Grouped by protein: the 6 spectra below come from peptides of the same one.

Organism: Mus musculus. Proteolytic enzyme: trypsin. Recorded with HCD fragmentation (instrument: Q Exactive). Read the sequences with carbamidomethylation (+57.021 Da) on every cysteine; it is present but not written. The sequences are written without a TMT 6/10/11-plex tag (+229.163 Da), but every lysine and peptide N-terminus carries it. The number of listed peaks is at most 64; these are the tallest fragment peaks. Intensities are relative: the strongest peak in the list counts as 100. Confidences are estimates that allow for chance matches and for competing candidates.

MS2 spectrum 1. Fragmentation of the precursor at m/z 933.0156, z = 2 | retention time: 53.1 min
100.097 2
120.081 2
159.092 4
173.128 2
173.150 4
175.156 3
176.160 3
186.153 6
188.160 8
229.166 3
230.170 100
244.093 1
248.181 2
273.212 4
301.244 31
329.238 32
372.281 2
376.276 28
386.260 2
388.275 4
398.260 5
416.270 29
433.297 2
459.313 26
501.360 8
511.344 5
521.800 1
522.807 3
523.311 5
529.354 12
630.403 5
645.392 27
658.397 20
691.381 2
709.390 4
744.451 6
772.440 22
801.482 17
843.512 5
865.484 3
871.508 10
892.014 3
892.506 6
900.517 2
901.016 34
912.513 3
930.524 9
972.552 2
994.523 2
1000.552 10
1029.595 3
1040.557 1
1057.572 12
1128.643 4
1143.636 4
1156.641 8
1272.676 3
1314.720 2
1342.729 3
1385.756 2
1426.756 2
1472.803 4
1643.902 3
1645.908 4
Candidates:
1. VSLENVEGVWM[+15.9949]K, probability 99%
Ions assigned: 230.170 = cleaved tag, 901.016 = prec-CH4SO^2, 329.238 = b1, 301.244 = a1, 416.270 = b2, 376.276 = y1, 645.392 = y3-CH4SO, 459.313 = y2-CH4SO, 772.440 = b5, 658.397 = b4, 801.482 = y5-CH4SO, 529.354 = b3, 1057.572 = b8, 1000.552 = b7, 871.508 = b6, 930.524 = y6-CH4SO, 501.360 = a3, 1156.641 = b9, 744.451 = a5, 843.512 = a6, 630.403 = a4, 523.311 = y2, 398.260 = b2-H2O, 511.344 = b3-H2O, 1143.636 = y8-CH4SO, 1472.803 = y11-CH4SO, 1128.643 = a9, 388.275 = a2, 159.092 = immonium W, 709.390 = y3, 1029.595 = y7-CH4SO, 1272.676 = y9-CH4SO, 865.484 = y5, 1342.729 = b10, 1314.720 = a10, 972.552 = a7, 994.523 = y6, 1385.756 = y10-CH4SO, 691.381 = y3-H2O, 244.093 = int EN

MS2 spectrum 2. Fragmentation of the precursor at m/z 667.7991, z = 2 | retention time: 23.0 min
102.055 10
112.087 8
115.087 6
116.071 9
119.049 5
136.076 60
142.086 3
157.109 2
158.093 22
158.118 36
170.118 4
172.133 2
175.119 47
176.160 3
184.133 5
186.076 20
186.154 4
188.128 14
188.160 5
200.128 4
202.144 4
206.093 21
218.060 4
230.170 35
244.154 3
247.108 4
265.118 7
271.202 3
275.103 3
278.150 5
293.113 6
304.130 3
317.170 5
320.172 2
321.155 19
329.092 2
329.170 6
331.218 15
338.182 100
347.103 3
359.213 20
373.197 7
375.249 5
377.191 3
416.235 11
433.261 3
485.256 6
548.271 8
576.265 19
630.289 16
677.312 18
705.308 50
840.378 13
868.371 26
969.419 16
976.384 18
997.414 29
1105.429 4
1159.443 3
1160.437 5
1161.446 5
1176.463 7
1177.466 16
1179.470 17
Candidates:
1. EGCEYEYR, probability 99%
Ions assigned: 338.182 = y2, 136.076 = immonium Y, 705.308 = b4, 175.119 = y1, 230.170 = cleaved tag, 997.414 = b6, 868.371 = b5, 158.093 = y1-NH3, 359.213 = b1, 321.155 = y2-NH3, 576.265 = b3, 677.312 = a4, 976.384 = y7, 630.289 = y4, 969.419 = a6, 331.218 = a1, 840.378 = a5, 416.235 = b2, 102.055 = immonium E, 112.087 = immonium R-NH3, 548.271 = a3, 265.118 = int EY-CO, 293.113 = int EY, 218.060 = int GC, 347.103 = int GCE, 275.103 = int EY-H2O, 329.092 = int GCE-H2O, 157.109 = y1-H2O, 320.172 = y2-H2O

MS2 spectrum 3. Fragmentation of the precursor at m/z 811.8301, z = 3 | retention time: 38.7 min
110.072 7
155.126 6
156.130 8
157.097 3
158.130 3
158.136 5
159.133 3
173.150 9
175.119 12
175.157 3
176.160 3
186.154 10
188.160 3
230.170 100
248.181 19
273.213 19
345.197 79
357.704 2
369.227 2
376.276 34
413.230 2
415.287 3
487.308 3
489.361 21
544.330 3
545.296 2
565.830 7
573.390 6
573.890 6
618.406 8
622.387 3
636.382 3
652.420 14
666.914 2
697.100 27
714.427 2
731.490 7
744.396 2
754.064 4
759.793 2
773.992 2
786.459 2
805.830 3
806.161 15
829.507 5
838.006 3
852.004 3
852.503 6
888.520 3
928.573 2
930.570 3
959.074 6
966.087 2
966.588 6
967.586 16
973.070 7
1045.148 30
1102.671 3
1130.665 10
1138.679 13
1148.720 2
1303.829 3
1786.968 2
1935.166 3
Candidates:
1. DGKELEGTGKLEIK, probability 99%
Ions assigned: 230.170 = cleaved tag, 345.197 = b1, 376.276 = y1, 1045.148 = y13^2, 697.100 = y13^3, 489.361 = y2, 806.161 = prec-NH3^3, 652.420 = y8^2, 1130.665 = b6, 618.406 = y3, 565.830 = b6^2, 731.490 = y4, 973.070 = b12^2, 573.890 = y6^2 iso1, 573.390 = y6^2, 852.503 = b10^2 iso1, 829.507 = y11-NH3^2, 852.004 = b10^2, 544.330 = int GKE, 838.006 = y11^2, 805.830 = prec-H2O^3, 888.520 = b4, 415.287 = int GK, 487.308 = int KE, 1303.829 = y8

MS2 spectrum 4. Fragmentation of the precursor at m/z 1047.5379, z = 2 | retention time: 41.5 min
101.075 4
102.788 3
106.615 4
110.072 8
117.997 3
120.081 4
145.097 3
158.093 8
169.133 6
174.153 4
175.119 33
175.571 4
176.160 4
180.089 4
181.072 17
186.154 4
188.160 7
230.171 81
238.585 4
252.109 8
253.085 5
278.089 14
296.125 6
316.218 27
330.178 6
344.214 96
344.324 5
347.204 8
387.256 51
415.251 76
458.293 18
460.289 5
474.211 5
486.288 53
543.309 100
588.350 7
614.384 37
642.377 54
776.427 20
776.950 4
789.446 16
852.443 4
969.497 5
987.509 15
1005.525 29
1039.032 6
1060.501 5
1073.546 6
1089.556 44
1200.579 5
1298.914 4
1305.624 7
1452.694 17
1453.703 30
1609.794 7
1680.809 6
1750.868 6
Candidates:
1. NAAGVFSEPSESTGAITAR, probability 99%
Ions assigned: 543.309 = b4, 344.214 = b1, 230.171 = cleaved tag, 415.251 = b2, 642.377 = b5, 486.288 = b3, 387.256 = a2, 1089.556 = y11, 614.384 = a5, 175.119 = y1, 1005.525 = b8, 316.218 = a1, 776.427 = y8, 458.293 = a3, 1452.694 = y14, 789.446 = b6, 987.509 = b8-H2O, 158.093 = y1-NH3, 347.204 = y3, 1305.624 = y13, 588.350 = y6, 1039.032 = prec-NH3^2, 1750.868 = y18, 330.178 = y3-NH3, 1200.579 = y12-H2O, 460.289 = y4, 120.081 = immonium F

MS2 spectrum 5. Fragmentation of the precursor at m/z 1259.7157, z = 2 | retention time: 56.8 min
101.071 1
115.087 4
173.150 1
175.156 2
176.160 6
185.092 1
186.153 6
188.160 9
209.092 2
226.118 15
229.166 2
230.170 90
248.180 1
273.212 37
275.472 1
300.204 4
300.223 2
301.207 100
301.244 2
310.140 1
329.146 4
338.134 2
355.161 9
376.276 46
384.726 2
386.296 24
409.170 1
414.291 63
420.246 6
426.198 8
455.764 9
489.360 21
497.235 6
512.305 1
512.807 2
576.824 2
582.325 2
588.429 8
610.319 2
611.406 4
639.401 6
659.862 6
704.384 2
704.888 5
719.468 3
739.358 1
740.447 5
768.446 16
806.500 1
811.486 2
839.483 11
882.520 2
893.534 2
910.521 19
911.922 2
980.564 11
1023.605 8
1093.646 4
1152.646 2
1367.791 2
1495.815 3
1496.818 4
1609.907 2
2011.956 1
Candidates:
1. ALPQEAAIETTAISSSMVIK, probability 99%
Ions assigned: 301.207 = b1, 230.170 = cleaved tag, 414.291 = b2, 376.276 = y1, 273.212 = a1, 386.296 = a2, 489.360 = y2, 910.521 = b7, 768.446 = b5, 226.118 = int PQ, 839.483 = b6, 980.564 = y7, 355.161 = int PQE, 588.429 = y3, 426.198 = int PQEA, 1023.605 = b8, 497.235 = int PQEAA, 639.401 = b4, 740.447 = a5, 329.146 = int QEA, 1496.818 = y12 iso1, 611.406 = a4, 1093.646 = y8, 719.468 = y4, 1495.815 = y12, 1152.646 = b9, 882.520 = a7, 811.486 = a6, 893.534 = y6, 610.319 = int PQEAAI, 806.500 = y5, 101.071 = immonium Q

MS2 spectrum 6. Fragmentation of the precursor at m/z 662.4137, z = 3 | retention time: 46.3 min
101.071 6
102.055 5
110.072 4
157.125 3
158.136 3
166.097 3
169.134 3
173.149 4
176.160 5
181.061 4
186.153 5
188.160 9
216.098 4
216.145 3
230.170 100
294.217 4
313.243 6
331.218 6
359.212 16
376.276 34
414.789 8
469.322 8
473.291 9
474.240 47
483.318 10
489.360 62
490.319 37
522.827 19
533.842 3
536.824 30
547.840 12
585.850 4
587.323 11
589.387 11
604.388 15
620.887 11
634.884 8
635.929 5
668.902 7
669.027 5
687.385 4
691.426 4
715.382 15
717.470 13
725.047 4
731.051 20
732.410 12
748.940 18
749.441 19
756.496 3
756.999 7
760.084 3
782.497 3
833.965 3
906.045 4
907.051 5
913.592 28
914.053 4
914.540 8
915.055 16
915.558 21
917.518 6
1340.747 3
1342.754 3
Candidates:
1. EDLQKPVLDLK, probability 99%
Ions assigned: 230.170 = cleaved tag, 489.360 = y2, 474.240 = b2, 376.276 = y1, 536.824 = b5^2, 913.592 = y6, 749.441 = b9^2 iso1, 748.940 = b9^2, 359.212 = b1, 715.382 = b4, 604.388 = y3, 717.470 = y4, 587.323 = b3, 634.884 = b7^2, 331.218 = a1, 101.071 = immonium Q, 102.055 = immonium E, 635.929 = y7^2, 687.385 = a4, 691.426 = b8^2, 756.496 = y9^2

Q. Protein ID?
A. Titin (Ttn, A2ASS6).